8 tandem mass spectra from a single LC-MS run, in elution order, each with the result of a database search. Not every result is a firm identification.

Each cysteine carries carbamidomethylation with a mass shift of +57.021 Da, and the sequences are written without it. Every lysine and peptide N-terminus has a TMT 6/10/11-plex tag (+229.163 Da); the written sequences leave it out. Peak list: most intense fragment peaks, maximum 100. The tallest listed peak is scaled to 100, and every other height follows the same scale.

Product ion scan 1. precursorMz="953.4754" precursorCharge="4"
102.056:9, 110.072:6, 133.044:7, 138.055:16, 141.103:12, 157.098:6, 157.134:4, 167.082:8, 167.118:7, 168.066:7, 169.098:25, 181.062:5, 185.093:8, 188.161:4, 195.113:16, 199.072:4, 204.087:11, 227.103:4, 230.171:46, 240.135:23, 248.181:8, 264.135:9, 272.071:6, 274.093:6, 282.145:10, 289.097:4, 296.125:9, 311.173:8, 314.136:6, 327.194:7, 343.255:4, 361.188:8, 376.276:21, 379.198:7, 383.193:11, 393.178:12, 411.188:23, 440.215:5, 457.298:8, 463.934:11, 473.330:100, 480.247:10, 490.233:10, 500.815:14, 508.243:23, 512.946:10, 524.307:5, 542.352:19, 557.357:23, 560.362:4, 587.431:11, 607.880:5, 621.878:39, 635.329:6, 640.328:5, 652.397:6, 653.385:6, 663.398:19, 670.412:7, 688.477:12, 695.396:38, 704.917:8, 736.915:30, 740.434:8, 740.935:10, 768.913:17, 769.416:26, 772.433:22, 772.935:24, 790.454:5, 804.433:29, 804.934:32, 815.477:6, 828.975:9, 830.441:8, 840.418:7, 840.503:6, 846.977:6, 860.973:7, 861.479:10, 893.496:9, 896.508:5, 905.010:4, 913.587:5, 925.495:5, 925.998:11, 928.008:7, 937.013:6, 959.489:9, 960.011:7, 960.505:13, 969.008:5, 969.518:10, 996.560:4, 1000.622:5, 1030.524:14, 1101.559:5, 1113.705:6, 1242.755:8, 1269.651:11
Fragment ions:
y2 473.330
whole tag 230.171
b7^2 621.878
b8^2 695.396
b10^2 iso1 804.934
b10^2 804.433
b9^2 iso1 769.416
int PAA 240.135
b6^2 557.357
int ESPP 411.188
int PPPSE 508.243
y1 376.276
y3-98 542.352
b9^2 768.913
b5^2 500.815
y7-98 1030.524
b13-17^2 960.505
b2 688.477
y10-98 1269.651
b1 587.431
b13^2 iso1 969.518
y6-98^2 480.247
int SPP 282.145
b11^2 iso1 861.479
int ESP-18 296.125
imm. E 102.056
y6-98 959.489
int SPP-18 264.135
y5-98 830.441
b7 1242.755
int PAAA 311.173
b4^2 457.298
y4-98 670.412
y14-98^2 840.418
b11^2 860.973
int SPPP 379.198
imm. C(cam) 133.044
b13-18^2 960.011
int ESP 314.136
y10-98^2 635.329
b6 1113.705
y8-98 1101.559
b4 913.587
b12^2 925.495
int PAAAE 440.215
y3 640.328
b13^2 969.008
b5 1000.622
Proposed peptide: KTPQSLEM(ox)M(ox)AIESPPPSEPAAAECQS(ph)PK (high, 99%)
Organism: Mus musculus

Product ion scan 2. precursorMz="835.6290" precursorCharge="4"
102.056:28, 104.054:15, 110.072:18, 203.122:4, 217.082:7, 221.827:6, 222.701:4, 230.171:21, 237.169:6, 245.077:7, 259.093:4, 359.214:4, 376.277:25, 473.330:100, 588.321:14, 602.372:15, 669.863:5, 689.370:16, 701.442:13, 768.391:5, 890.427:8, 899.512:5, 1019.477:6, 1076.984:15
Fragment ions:
y2 473.330
imm. E 102.056
y1 376.277
whole tag 230.171
imm. H 110.072
b4 689.370
y3 602.372
imm. M 104.054
b3 588.321
y4 701.442
int ED-28 217.082
int ED 245.077
y2^2 237.169
b6 899.512
int EE 259.093
b1 359.214
Proposed peptide: ETQTPLATHQS(ph)EEDEEDEEMVEPK (low, 50%) / ETQTPLAT(ph)HQSEEDEEDEEMVEPK (low, 40%)
Too few site-determining ions to place the modification firmly.
Organism: Mus musculus

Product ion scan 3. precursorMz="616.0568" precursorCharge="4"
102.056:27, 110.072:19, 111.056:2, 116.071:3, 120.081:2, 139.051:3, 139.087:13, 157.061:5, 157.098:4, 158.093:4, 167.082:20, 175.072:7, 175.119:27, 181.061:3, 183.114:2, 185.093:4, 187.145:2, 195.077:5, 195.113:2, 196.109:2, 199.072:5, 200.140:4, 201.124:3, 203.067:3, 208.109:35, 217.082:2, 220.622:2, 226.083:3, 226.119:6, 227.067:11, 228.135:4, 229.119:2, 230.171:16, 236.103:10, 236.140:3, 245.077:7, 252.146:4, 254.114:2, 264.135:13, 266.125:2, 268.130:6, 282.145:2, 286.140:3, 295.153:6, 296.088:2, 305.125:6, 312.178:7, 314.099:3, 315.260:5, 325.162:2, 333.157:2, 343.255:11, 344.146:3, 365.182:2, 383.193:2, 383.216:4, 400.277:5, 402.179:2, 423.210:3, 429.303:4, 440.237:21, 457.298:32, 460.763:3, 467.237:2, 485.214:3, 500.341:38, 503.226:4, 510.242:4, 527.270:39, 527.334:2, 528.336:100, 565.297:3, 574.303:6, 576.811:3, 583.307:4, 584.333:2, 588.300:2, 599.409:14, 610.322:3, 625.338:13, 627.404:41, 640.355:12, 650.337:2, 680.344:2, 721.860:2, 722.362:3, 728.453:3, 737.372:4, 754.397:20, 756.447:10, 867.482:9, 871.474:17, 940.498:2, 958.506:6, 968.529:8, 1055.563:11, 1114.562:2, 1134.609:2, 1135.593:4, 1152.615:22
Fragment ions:
b4 528.336
b5 627.404
y5 527.270
a4 500.341
b3 457.298
imm. E 102.056
y1 175.119
y11 1152.615
y4 440.237
int PS-18 167.082
y7 754.397
imm. H 110.072
b7 871.474
whole tag 230.171
a5 599.409
y12^2 625.338
y5^2 264.135
y6 640.355
y10 1055.563
int ED-18 227.067
b1 343.255
b6 756.447
y8 867.482
y9 968.529
y2 312.178
int SS 175.072
int ED 245.077
b8 958.506
int PST-18 268.130
y2-17 295.153
a1 315.260
b2 400.277
int SS-18 157.061
y11-17 1135.593
y7-17 737.372
a3 429.303
y1-17 158.093
y3 383.216
int PS 185.093
int LN 228.135
int PS-28 157.098
y5-17 510.242
int LN-28 200.140
y11^2 576.811
int DS 203.067
y4-17 423.210
a6 728.453
int LS 201.124
int PPSTLN 610.322
int VED 344.146
int PST 286.140
b8-18 940.498
int VE 229.119
int LS-18 183.114
int PP 195.113
int ED-28 217.082
int PPST 383.193
y11-18 1134.609
b10-98 1114.562
int GAH 266.125
y4^2 220.622
int PPS 282.145
Proposed peptide: LGGAVEDSSS(ph)PPSTLNLSGAHR (medium, 80%) / LGGAVEDSS(ph)SPPSTLNLSGAHR (very low, 15%)
Too few site-determining ions to place the modification firmly.
Organism: Mus musculus

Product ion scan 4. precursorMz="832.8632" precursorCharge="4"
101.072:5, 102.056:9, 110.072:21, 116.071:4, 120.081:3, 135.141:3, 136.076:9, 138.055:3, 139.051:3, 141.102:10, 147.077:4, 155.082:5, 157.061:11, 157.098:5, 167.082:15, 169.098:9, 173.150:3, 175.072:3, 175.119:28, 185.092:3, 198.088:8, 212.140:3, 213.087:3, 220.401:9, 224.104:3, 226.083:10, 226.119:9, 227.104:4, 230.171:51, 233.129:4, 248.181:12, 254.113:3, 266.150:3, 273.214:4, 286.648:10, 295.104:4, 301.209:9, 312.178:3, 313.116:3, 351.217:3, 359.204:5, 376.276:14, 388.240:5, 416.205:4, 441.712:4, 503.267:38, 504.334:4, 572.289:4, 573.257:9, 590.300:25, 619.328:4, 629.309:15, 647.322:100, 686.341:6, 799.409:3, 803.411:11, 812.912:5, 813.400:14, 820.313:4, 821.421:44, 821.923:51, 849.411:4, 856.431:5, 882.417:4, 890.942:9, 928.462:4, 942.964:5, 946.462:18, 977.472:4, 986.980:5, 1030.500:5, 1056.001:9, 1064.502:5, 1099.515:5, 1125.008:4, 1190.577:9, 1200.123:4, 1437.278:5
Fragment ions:
b5 647.322
whole tag 230.171
y13^2 iso1 821.923
y13^2 821.421
b3 503.267
y1 175.119
b4 590.300
imm. H 110.072
y7 946.462
int PS-18 167.082
b5-18 629.309
b7-18 813.400
int SS-18 157.061
b1 301.209
y4 573.257
imm. Y 136.076
y9 1190.577
y5 686.341
int GP 155.082
int PS-28 157.098
y13-17^2 812.912
y16-98^2 942.964
b2 388.240
b4-18 572.289
y6 849.411
a5 619.328
int SS-28 147.077
a1 273.214
y6-18^2 416.205
int PPR 351.217
imm. F 120.081
int PS 185.092
int SS 175.072
y2 312.178
Proposed peptide: ASDSGPSSS(ph)SSSSSS(ph)PPRTPFPYITCHR (very low, 15%) / ASDSGPSSSSSS(ph)SSS(ph)PPRTPFPYITCHR (very low, 10%) / ASDSGPSS(ph)SSSSSSS(ph)PPRTPFPYITCHR (very low, 10%) / ASDSGPSSSS(ph)SSSSS(ph)PPRTPFPYITCHR (very low, 10%)
Too few site-determining ions to place the modification firmly.

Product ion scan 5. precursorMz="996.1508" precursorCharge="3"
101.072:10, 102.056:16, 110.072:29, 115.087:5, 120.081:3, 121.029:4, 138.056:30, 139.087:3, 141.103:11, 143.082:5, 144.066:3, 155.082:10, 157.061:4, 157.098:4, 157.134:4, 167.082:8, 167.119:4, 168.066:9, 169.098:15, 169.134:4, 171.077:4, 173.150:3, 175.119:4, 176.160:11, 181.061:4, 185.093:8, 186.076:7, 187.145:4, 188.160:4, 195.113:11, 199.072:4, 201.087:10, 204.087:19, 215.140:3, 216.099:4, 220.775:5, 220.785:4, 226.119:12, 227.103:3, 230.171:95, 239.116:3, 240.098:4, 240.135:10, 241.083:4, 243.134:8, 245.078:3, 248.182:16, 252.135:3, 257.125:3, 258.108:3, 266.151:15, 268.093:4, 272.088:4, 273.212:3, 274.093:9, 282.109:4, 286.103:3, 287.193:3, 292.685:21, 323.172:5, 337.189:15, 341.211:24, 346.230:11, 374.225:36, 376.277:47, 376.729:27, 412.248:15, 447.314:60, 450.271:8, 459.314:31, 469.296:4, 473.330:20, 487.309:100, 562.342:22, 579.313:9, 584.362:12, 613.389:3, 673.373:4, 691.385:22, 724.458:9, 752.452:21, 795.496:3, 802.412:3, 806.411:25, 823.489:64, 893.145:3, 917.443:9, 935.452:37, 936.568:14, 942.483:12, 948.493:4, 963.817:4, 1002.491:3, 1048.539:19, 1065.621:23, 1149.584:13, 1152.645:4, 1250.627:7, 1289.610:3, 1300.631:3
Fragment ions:
b3 487.309
whole tag 230.171
b7 823.489
y2 447.314
y1 376.277
y6 935.452
b2 374.225
a3 459.314
y5 806.411
b9 1065.621
y3 562.342
y4 691.385
b6 752.452
y7 1048.539
imm. E 102.056
y4-18^2 337.189
int PPA 266.151
int PA 169.098
b8 936.568
y8 1149.584
b4 584.362
a2 346.230
int PP 195.113
int PA-28 141.103
int PAA 240.135
a6 724.458
int PPAALE 579.313
y6-18 917.443
int LE 243.134
int PPAAL 450.271
y9 1250.627
int AA-28 115.087
int AA 143.082
b3-18 469.296
int TI-28 187.145
b10 1152.645
int TN 216.099
y4-18 673.373
int PP-28 167.119
int ED 245.078
int TI 215.140
a7 795.496
b1 287.193
Proposed peptide: GSLPPAALESSDS(ph)TNTTIEDEDAK (low, 40%) / GSLPPAALESS(ph)DSTNTTIEDEDAK (very low, 35%) / GSLPPAALESSDST(ph)NTTIEDEDAK (very low, 20%)
Too few site-determining ions to place the modification firmly.
Organism: Mus musculus

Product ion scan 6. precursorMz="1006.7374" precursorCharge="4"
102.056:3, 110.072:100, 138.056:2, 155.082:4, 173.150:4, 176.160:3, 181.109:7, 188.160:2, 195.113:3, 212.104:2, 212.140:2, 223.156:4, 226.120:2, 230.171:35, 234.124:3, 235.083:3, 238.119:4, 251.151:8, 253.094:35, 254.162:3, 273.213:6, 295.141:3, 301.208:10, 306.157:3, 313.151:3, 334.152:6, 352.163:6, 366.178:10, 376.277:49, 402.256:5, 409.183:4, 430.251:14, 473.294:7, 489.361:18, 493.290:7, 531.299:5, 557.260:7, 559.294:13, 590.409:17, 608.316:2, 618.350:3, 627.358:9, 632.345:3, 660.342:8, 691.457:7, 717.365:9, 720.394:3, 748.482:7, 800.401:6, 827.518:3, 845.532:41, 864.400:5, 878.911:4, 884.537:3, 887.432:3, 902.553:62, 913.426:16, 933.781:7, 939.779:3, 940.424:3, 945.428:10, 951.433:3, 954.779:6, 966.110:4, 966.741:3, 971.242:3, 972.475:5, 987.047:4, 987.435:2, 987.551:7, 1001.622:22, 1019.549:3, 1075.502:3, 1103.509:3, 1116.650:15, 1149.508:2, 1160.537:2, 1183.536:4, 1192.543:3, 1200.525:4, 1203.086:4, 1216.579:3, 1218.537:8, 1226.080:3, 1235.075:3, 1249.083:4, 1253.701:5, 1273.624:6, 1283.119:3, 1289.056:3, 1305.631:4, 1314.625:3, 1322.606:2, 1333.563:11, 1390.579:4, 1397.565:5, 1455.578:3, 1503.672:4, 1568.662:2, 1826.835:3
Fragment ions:
imm. H 110.072
y7 902.553
y1 376.277
y6 845.532
int HD 253.094
whole tag 230.171
y8 1001.622
y2 489.361
y3 590.409
y9 1116.650
b2 430.251
b3 559.294
b11-64 1333.563
int LHD 366.178
b1 301.208
b16-98^2 945.428
y10^2 627.358
b5 717.365
b4 660.342
int LH 251.151
b10-64 1218.537
y5 748.482
y4 691.457
b6-64 800.401
int HDV 352.163
a1 273.213
b6 864.400
y10 1253.701
b11 1397.565
a2 402.256
a3 531.299
int GP 155.082
b13-64 1503.672
b12-64 1390.579
int LH-28 223.156
int HDVG 409.183
b7-64 887.432
b9-64 1103.509
y7-18 884.537
y6-18 827.518
a4 632.345
int PR 254.162
b7 951.433
int GPGT 313.151
imm. E 102.056
int PP 195.113
y10-18^2 618.350
int GPG 212.104
Proposed peptide: AEETGM(ox)SSEDDGLPRS(ph)PPEM(ox)SLLHDVGPGTTIK (fairly high, 90%) / AEETGM(ox)SSEDDGLPRSPPEM(ox)S(ph)LLHDVGPGTTIK (very low, 5%)
Too few site-determining ions to place the modification firmly.
Organism: Mus musculus

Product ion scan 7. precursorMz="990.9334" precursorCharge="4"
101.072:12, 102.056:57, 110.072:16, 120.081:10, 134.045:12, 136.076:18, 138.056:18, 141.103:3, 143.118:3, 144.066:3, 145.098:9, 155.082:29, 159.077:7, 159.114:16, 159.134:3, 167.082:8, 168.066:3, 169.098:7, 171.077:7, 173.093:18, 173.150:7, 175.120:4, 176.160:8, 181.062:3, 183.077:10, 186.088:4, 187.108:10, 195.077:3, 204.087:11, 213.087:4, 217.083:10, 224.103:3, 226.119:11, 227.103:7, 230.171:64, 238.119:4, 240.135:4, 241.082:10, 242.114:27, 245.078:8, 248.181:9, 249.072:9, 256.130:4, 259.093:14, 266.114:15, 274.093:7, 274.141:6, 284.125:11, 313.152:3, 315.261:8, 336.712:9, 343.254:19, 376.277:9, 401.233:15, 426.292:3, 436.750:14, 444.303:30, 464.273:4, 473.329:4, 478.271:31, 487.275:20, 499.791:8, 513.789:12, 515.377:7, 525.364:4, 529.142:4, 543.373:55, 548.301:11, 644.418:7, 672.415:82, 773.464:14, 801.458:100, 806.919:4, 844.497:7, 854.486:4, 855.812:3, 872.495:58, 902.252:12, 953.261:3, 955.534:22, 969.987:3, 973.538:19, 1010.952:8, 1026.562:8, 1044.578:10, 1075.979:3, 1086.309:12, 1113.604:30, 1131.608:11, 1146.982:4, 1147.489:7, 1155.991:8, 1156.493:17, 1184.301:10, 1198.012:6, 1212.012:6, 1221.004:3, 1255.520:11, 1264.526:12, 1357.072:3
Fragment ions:
b5 801.458
b4 672.415
whole tag 230.171
b6 872.495
imm. E 102.056
b3 543.373
b2 444.303
b9-18 1113.604
b7-18 955.534
b1 343.254
b7 973.538
a5 773.464
imm. Q 101.072
y1 134.045
b9 1131.608
b8 1044.578
y2 249.072
b8-18 1026.562
a1 315.261
a3 515.377
a4 644.418
a6 844.497
b6-18 854.486
b3-18 525.364
b2-18 426.292
Proposed peptide: LTVEEATASVS(ph)EGGGLQGIS(ph)MKDSDEEDEEDD (very low, 25%) / LTVEEATASVS(ph)EGGGLQGISMKDS(ph)DEEDEEDD (very low, 25%) / LTVEEATASVSEGGGLQGIS(ph)MKDS(ph)DEEDEEDD (very low, 25%)
Too few site-determining ions to place the modification firmly.

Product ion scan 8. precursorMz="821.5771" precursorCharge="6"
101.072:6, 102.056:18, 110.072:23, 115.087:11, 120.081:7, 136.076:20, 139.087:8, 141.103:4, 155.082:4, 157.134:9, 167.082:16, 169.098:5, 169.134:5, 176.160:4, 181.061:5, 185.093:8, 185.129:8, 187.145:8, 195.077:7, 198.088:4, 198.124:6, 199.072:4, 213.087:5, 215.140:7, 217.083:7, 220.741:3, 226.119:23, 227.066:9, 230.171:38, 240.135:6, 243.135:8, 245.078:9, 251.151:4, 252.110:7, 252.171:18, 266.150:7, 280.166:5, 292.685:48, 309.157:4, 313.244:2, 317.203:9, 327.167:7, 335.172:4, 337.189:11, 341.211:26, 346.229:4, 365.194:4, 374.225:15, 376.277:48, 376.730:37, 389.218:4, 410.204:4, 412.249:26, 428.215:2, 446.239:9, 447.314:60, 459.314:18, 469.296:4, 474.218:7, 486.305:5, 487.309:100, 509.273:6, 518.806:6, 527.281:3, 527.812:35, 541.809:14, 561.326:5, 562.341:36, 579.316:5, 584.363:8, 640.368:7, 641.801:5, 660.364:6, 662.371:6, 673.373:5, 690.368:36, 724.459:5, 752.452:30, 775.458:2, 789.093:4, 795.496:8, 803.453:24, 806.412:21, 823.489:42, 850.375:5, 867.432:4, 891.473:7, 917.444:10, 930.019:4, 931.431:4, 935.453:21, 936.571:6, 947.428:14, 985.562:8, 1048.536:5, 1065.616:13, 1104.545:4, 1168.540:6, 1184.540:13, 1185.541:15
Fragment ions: none
Proposed peptide: not identified

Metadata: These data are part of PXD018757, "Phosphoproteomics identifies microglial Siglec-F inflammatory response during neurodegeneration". Sample species: Mus musculus. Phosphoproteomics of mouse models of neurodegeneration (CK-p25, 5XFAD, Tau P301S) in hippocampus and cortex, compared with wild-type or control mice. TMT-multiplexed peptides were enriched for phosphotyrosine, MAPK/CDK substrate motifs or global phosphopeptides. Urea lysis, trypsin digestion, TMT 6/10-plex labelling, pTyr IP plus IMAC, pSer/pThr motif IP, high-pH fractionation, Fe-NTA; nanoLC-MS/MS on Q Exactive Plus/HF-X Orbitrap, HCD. Experimental condition: method: TMT labelled, phosphopeptide enrichment, LC-MS/MS. Digested with trypsin. Ion dissociation was performed by HCD.